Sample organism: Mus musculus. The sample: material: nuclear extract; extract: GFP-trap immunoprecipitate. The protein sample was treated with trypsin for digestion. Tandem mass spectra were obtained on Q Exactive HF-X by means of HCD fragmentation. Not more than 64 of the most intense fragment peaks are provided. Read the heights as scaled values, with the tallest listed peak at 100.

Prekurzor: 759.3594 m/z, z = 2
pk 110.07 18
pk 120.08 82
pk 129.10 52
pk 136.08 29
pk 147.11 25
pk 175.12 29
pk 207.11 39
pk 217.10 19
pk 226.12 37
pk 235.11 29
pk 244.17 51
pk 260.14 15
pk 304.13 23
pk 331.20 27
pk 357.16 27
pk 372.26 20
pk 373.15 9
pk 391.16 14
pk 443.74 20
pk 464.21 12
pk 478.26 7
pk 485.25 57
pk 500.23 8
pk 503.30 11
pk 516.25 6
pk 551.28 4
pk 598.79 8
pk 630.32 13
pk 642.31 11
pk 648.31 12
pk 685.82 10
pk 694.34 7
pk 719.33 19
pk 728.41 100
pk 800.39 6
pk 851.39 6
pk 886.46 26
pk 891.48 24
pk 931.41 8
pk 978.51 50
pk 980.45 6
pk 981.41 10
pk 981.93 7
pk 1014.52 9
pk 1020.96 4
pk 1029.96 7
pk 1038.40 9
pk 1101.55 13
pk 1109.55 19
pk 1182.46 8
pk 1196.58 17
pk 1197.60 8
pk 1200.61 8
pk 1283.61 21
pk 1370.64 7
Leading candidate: FSSSMSYPQMKPK
Confidence: almost certain
Mods: none
Monoisotopic mass: 1516.7054 Da
Precursor error: -0.8 ppm
Bonds covered: 11 of 12
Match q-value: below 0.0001
Organism: Mus musculus
Order taken from the database: P8-Q9
Labelled peaks:
ion	m/z
y1	147.11
y2	244.17
y3	372.26
y4	503.30
y6	728.41
y7	891.48
y8	978.51
y9	1109.55
y10	1196.58
y10^2+	598.79
y11	1283.61
y11^2+	642.31
y12	1370.64
y12^2+	685.82
b2	235.11
y1-18	129.10
b2-18	217.10
b3-18	304.13
b4-18	391.16
a2	207.11
internal PQ	226.12
internal MK	260.14
internal PQM	357.16
internal PQMK	485.25
immonium F	120.08
immonium Y	136.08